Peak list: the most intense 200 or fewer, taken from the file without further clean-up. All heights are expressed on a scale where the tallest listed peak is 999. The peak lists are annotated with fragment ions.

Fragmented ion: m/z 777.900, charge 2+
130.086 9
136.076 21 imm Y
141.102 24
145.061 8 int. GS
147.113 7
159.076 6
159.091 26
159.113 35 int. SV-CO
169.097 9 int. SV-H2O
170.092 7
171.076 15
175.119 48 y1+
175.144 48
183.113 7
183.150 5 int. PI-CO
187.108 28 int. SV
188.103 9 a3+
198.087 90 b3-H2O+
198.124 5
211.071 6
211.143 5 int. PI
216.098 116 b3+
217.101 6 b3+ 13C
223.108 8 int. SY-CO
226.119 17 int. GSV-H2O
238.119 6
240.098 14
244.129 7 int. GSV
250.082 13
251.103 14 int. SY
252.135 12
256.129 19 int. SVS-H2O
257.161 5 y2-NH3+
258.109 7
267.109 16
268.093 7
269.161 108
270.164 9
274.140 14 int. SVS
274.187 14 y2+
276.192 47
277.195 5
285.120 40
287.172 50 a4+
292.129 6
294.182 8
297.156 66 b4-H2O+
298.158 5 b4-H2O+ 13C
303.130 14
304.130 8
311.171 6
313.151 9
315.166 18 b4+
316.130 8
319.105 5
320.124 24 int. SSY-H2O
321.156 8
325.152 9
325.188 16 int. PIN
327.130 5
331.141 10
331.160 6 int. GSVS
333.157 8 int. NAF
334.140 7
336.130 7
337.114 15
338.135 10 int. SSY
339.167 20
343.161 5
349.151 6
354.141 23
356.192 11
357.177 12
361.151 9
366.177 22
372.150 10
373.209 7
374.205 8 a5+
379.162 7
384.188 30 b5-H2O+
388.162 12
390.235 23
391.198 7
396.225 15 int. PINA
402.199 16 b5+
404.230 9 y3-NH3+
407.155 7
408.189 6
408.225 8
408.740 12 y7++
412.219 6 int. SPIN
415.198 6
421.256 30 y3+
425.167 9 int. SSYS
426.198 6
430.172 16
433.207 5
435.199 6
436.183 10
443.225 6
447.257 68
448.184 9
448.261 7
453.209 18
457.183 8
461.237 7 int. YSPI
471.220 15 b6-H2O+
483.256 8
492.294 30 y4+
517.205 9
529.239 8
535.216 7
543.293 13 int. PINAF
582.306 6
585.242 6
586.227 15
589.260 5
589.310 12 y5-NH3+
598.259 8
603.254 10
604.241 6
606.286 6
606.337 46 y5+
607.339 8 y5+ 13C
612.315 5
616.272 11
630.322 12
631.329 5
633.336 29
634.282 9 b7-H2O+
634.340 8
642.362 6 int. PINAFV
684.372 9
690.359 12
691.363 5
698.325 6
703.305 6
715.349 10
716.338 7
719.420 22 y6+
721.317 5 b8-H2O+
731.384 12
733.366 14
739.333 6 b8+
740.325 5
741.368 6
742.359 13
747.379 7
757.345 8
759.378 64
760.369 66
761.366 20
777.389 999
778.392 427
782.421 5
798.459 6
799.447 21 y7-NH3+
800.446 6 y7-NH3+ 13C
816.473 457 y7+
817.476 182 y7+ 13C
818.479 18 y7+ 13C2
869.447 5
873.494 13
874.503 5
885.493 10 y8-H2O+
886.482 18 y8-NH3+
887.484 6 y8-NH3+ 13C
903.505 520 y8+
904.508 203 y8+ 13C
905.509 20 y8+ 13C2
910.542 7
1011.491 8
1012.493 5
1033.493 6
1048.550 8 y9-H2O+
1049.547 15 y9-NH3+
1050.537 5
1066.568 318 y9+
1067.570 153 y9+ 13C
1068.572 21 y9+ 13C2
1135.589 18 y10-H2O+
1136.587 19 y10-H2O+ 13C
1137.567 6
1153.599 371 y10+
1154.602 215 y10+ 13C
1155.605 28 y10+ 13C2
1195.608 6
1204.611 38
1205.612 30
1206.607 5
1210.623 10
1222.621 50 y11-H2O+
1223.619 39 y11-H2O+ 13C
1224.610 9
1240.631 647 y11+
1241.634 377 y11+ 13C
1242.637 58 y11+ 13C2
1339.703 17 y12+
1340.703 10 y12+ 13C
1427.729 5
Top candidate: AGSVSSYSPINAFVR (confidence 99%)
Elemental formula: C69H107N19O22 | Protein match: YD repeat protein (Fjoh_0606, A5FMC0) | Protein positions: 1758-1772 | Observed mass: 1553.785 Da | Order taken from the database: A1-S3

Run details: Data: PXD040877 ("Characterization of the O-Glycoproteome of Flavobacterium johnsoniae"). This one is from Flavobacterium johnsoniae UW101. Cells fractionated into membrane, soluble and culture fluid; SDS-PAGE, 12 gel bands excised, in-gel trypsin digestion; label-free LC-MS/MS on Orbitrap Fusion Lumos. Sample details: strain: UW101; extract: SDS-PAGE gel bands, trypsin digest. The proteins were cleaved with trypsin. Instrument of acquisition: Orbitrap Fusion Lumos.